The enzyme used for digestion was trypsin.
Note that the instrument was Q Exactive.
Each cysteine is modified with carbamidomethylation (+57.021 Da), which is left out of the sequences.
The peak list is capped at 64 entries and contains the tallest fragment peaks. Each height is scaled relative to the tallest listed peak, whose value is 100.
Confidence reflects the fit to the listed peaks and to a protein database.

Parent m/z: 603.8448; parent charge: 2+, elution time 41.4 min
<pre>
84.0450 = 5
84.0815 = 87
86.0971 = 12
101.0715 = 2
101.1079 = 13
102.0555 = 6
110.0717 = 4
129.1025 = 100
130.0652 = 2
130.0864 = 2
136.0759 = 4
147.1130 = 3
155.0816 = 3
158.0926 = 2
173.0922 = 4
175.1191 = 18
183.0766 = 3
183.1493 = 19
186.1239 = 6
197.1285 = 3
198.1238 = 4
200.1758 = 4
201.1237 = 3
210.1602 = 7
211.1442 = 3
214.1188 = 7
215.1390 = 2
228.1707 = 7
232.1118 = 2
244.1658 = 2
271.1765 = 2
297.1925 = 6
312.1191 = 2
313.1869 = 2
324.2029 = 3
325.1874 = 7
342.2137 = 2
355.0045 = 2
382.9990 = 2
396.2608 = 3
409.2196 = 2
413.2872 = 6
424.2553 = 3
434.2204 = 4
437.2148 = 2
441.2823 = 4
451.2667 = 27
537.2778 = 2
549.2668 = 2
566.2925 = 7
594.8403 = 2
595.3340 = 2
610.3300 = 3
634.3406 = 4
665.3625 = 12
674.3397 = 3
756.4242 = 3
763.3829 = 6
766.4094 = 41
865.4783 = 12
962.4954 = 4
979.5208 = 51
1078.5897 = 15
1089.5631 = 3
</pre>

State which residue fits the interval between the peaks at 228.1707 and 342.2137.
The observed gap, 114.0430, agrees with the residue mass of asparagine (N), 114.0429.

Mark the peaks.
y1 at 175.1191, y3 at 451.2667, y4 at 566.2925, y5 at 665.3625, y6 at 766.4094, y7 at 865.4783, y8 at 979.5208, y9 at 1078.5897, b2 at 228.1707, b3 at 342.2137, b4 at 441.2823, b7 at 756.4242, y1-NH3 at 158.0926, y2-NH3 at 271.1765, y4-NH3 at 549.2668, y8-NH3 at 962.4954, b2-H2O at 210.1602, b2-NH3 at 211.1442, b3-H2O at 324.2029, b3-NH3 at 325.1874, b4-NH3 at 424.2553, a1 at 101.1079, a2 at 200.1758, a4 at 413.2872, p-H2O++ at 594.8403, p-NH3++ at 595.3340, int(VN-CO) at 186.1239, int(VT) at 201.1237, int(VN) at 214.1188, int(VNV) at 313.1869, immonium K-NH3 at 84.0815, immonium L/I at 86.0971, immonium Y at 136.0759

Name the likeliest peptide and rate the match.
KVNVTVDYIR (99%)